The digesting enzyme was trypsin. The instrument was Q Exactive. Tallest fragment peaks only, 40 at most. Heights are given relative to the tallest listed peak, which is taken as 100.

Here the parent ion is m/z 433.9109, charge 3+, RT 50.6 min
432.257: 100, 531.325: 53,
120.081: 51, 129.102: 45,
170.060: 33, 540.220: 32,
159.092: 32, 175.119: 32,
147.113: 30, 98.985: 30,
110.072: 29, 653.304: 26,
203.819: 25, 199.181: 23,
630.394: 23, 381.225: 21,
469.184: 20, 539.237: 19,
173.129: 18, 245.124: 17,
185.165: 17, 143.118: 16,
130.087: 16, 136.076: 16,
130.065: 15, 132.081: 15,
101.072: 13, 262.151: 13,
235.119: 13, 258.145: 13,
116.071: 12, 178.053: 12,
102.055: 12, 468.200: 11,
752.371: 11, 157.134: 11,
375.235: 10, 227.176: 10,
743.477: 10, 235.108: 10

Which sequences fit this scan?
QYGHALVVGISR
Assignment confidence: 0.99
Not ruled out: none close

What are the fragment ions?
175.119 y1+ | 262.151 y2+ | 375.235 y3+ | 432.257 y4+ | 531.325 y5+ | 630.394 y6+ | 743.477 y7+ | 245.124 y2-NH3+ | 468.200 b4-H2O+ | 469.184 b4-NH3+ | 539.237 b5-H2O+ | 540.220 b5-NH3+ | 653.304 b6-NH3+ | 752.371 b7-NH3+ | 101.072 a1+ | 258.145 int(GIS) | 110.072 immonium H | 136.076 immonium Y

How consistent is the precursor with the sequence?
The error is +1.0 ppm, given a calculated m/z of 433.9104.

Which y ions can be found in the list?
y1, y2, y3, y4, y5, y6 and y7.

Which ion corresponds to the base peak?
The ion y4+ gives the peak at m/z 432.257; it corresponds to the last 4 residues (GISR), charge 1+.

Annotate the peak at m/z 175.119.
m/z 175.119: y1+, the last residue (R), charge 1+.